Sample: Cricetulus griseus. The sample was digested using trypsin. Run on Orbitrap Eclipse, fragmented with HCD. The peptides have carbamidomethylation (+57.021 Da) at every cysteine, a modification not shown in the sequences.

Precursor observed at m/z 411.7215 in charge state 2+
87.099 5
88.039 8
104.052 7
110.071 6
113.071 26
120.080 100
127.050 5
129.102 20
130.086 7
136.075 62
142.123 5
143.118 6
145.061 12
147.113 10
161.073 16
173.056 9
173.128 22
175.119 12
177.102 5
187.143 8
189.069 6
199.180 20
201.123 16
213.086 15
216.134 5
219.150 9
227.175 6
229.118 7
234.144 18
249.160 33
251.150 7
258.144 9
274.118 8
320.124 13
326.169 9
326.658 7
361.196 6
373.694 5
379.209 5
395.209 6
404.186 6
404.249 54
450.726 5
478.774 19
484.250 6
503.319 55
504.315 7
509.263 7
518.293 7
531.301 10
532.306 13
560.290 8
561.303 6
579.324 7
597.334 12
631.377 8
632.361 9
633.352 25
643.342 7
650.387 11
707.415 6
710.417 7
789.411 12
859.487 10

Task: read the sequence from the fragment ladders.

The precursor m/z of 411.7215 at charge 2+ translates to a neutral mass of 821.428 Da.

y ions: C-terminus first, starting mass water plus a proton (19.018):
y1 147.113: +128.095 = K
y2 234.144: +87.031 = S
y4 404.249: +170.105 = a gap that fits A + V, or G + L/I (order open)
y5 503.319: +99.070 = V
y6 650.387: +147.068 = F
y7 707.415: +57.028 = G
Gap from the last y ion to MH+: 115.02 = D

b ions: N-terminus first, starting mass one proton (1.007):
b2 173.056: +172.049 = a gap that fits D + G (order open)
b3 320.124: +147.068 = F

Partial sequence: DGFV[gap 170.105]SK.

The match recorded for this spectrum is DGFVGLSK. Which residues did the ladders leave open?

GL accounts for the 170.105 gap (calc. 170.106).
Its calculated mass is 821.428 Da, and the precursor gives 821.428.

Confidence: 99%
Labelled peaks: 88.039 is a1, 120.080 is imm(F), 129.102 is y1-H2O, 130.086 is y1-NH3, 145.061 is a2, 147.113 is y1, 173.056 is b2, 216.134 is y2-H2O, 234.144 is y2, 258.144 is internal-GLS, 320.124 is b3, 404.249 is y4, 503.319 is y5, 650.387 is y6, 707.415 is y7